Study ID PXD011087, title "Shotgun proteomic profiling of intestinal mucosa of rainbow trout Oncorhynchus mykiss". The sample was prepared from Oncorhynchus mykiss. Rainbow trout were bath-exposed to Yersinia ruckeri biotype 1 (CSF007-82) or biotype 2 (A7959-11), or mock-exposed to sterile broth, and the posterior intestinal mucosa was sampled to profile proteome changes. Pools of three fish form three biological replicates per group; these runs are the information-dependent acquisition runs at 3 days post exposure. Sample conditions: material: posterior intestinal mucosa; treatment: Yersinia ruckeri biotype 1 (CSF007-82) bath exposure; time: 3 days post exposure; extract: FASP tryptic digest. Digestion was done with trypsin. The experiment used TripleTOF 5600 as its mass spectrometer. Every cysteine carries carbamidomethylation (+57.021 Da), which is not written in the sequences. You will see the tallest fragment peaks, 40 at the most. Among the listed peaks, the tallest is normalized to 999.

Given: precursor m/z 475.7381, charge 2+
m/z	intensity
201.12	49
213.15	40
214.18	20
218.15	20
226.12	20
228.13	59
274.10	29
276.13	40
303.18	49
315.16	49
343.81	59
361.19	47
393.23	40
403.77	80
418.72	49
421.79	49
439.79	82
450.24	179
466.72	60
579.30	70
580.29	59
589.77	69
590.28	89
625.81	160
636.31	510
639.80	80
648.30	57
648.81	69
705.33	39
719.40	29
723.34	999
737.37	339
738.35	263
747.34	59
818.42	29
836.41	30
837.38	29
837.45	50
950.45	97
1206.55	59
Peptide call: GGLSGEFQR, 99%
Formula: C40H63N13O14; Precursor mass error: -0.1 ppm; Explained intensity: 52%; Bond coverage: 5 of 8; Observed mass: 949.462 Da
Annotated peaks: 723.34 (y(6)) | 636.31 (y(5)) | 450.24 (y(3)) | 466.72 (prec-H2O++) | 228.13 (b(3)) | 648.30 (b(7)) | 201.12 (int(LS)) | 418.72 (y(7)++) | 303.18 (y(2)) | 276.13 (int(FQ)) | 705.33 (y(6)-H2O) | 836.41 (y(7)) | 274.10 (int(SGE)) | 818.42 (y(7)-H2O)